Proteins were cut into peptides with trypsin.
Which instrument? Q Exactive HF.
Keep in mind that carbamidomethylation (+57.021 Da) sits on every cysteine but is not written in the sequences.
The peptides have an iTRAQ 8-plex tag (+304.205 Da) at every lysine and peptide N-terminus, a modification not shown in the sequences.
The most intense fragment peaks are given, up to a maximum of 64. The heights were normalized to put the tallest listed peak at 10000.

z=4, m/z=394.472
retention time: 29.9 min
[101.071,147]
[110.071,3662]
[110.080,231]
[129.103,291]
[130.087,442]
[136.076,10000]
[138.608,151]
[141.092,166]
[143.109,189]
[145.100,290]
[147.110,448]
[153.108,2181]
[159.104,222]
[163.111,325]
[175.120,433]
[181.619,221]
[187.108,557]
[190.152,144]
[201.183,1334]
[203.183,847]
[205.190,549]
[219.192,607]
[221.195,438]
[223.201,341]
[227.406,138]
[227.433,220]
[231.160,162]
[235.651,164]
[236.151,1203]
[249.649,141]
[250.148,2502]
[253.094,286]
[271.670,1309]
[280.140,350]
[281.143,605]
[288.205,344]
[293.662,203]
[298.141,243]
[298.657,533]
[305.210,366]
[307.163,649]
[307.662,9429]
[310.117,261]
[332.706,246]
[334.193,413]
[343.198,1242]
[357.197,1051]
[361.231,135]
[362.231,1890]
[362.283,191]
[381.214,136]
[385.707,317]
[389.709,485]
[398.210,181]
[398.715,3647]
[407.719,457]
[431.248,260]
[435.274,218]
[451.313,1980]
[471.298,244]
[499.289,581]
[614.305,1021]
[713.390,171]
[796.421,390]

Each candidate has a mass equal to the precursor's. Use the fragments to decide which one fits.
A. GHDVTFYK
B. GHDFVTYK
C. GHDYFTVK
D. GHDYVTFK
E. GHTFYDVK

Selected: A, GHDVTFYK.

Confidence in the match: 95%
Identified fragments:
451.313	y1+
362.231	b1+
499.289	b2+
250.148	b2++
307.662	b3++
713.390	b4+
357.197	b4++
407.719	b5++
298.657	b3-H2O++
796.421	b5-H2O+
398.715	b5-H2O++
471.298	a2+
253.094	internal HD
110.071	Imm-H
136.076	Imm-Y
305.210	intact tag